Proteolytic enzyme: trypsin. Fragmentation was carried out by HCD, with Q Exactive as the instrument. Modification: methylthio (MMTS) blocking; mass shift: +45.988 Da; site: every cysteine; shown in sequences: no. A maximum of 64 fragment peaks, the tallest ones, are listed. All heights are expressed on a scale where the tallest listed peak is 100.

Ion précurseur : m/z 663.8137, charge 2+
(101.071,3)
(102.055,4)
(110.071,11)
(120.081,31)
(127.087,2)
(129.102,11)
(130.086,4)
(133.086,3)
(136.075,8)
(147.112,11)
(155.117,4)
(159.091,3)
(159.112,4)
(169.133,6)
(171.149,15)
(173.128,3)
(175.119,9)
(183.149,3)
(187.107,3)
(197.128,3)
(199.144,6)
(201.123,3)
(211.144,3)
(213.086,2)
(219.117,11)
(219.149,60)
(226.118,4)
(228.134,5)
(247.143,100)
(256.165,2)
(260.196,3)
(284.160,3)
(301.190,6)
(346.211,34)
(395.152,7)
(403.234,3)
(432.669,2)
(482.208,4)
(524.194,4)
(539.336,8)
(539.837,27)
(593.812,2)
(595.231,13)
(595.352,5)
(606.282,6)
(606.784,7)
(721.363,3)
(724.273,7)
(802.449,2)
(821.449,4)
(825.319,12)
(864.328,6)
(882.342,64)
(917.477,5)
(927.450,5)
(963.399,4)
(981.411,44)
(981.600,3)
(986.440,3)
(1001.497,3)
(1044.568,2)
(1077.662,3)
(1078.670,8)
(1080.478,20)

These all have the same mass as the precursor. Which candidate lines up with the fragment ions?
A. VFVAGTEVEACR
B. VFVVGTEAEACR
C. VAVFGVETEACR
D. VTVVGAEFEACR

Final answer: B, VFVVGTEAEACR.

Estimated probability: 99%
Ions assigned:
| m/z | ion |
|---|---|
| 247.143 | b_2 |
| 882.342 | y_8 |
| 219.149 | a_2 |
| 981.411 | y_9 |
| 346.211 | b_3 |
| 120.081 | F immonium |
| 1080.478 | y_10 |
| 171.149 | internal VV-CO |
| 595.231 | y_5 |
| 825.319 | y_7 |
| 175.119 | y_1 |
| 395.152 | y_3 |
| 724.273 | y_6 |
| 199.144 | internal VV |
| 864.328 | y_8-H2O |
| 102.055 | E immonium |
| 963.399 | y_9-H2O |
| 524.194 | y_4 |
| 482.208 | y_9-H2O++ |
| 403.234 | internal FVVG |
| 256.165 | internal VVG |
| 432.669 | y_8-H2O++ |